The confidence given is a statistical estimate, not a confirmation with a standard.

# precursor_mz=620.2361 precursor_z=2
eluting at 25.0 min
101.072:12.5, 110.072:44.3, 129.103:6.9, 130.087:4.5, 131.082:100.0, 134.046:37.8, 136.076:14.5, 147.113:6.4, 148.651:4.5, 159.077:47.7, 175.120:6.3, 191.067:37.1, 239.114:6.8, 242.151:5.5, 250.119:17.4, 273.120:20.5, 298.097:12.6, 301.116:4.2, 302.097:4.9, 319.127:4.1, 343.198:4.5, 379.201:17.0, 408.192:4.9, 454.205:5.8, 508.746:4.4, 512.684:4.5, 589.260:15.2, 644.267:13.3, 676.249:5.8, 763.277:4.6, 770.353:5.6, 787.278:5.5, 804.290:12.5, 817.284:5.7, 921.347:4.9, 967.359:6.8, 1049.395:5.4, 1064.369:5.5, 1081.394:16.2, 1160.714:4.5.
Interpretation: SANYC[+57.0215]HTSQGD 99%
Precursor error: -3.7 ppm; Bonds covered: 7 of 10; Species: Homo sapiens; Precursor neutral mass: 1238.458 Da; Order taken from the database: S1-A2, H6-S8
Peak annotations:
101.07	Imm-Q
110.07	Imm-H
131.08	a(2)
134.05	y(1)
136.08	Imm-Y
159.08	b(2)
191.07	y(2)
239.11	int. HT
273.12	b(3)
298.10	int. C[+57.0215]H
301.12	y(3)-H2O
302.10	y(3)-NH3
319.13	y(3)
454.21	int. HTSQ
644.27	y(6)
787.28	y(7)-NH3
804.29	y(7)
817.28	b(7)-NH3
921.35	b(8)
967.36	y(8)
1049.40	b(9)
1064.37	y(9)-NH3
1081.39	y(9)

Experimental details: Species sampled: Homo sapiens. The sample: material: cells; extract: HLA class I bound peptides (immunoprecipitation); fraction: SCX fraction 3. Fragmentation = HCD.